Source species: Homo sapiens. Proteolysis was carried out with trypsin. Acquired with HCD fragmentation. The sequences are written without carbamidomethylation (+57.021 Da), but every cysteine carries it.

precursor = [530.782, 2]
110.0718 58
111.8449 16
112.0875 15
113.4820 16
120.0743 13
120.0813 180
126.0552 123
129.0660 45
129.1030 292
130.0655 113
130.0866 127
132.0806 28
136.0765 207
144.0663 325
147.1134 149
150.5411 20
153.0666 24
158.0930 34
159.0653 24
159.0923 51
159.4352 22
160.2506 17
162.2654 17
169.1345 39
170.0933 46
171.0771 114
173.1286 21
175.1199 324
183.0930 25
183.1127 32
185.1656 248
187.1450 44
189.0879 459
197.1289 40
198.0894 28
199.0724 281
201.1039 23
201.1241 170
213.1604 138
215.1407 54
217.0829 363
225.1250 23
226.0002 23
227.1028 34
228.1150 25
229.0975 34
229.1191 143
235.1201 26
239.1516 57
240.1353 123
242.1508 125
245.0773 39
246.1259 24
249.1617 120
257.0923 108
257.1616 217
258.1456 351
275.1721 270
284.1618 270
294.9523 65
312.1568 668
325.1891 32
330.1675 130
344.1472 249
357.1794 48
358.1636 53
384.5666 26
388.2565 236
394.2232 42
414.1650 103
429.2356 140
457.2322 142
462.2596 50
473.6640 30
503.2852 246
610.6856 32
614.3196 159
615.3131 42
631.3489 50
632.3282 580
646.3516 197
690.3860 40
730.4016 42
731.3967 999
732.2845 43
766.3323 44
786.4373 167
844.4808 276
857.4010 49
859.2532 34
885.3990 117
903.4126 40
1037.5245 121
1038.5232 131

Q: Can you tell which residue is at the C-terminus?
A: K (lysine).

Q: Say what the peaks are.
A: 147.11 y1 +K | 275.17 y2 +Q | 388.26 y3 +I | 503.29 y4 +N[Deamidated] | 632.33 y5 +E | 731.40 y6 +V | 844.48 y7 +I | 217.08 b2 +DT | 330.17 b3 +I | 429.24 b4 +V | 129.10 y1-H2O | 130.09 y1-NH3 | 257.16 y2-H2O | 258.15 y2-NH3 | 614.32 y5-H2O | 199.07 b2-H2O | 312.16 b3-H2O | 189.09 a2 | 185.17 internal IV-CO | 187.15 internal TI-CO | 197.13 internal TI-H2O | 201.12 internal VE-CO | 213.16 internal IV | 215.14 internal TI | 229.12 internal VE | 242.15 internal IQ | 245.08 internal EN[Deamidated] | 344.15 internal VEN[Deamidated] | 357.18 internal N[Deamidated]IQ | 358.16 internal EN[Deamidated]I | 457.23 internal IVEN[Deamidated]

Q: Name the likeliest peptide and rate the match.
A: DTIVEN[Deamidated]IQK (prob. 99%)

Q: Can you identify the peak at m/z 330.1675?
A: The m/z 330.1675 peak is b3, meaning the first 3 residues (DTI), charge 1+.

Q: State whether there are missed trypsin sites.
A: Missed cleavages: none.